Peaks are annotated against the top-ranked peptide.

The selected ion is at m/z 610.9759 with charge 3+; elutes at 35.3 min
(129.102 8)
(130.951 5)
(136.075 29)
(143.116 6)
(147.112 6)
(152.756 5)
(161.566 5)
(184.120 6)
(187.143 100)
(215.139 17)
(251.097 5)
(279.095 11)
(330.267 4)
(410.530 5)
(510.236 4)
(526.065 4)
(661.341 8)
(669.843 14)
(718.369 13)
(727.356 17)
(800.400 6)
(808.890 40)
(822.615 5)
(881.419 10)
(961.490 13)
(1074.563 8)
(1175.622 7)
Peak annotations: y1-H2O (129.10) | imm(Y) (136.08) | y1 (147.11) | a2 (187.14) | b2 (215.14) | internal YD (279.10) | y6 (661.34) | y12^2 (669.84) | y7 (718.37) | y13^2 (727.36) | y14^2 (808.89) | y9 (961.49) | y10 (1074.56) | y11 (1175.62)
Best candidate: TIYDYTLDKGNLEGTK
Assignment confidence: secure, 99%
Other candidates: n/a
Modifications: none
Chemical formula: C81H127N19O29
Calculated monoisotopic mass: 1829.9047 Da
Protein match: DZF domain-containing protein (CELE_R11H6.5, O62349)
Species: Caenorhabditis elegans
Residues the ladder does not order: T1-I2, D8-K9, N11-T15

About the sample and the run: Species: Caenorhabditis elegans. Sample conditions: material: embryos; treatment: heat stress (26 °C); extract: GFP-Trap immunoprecipitation. enzyme=trypsin. Fragmentation by HCD; spectra measured on Orbitrap Exploris 480.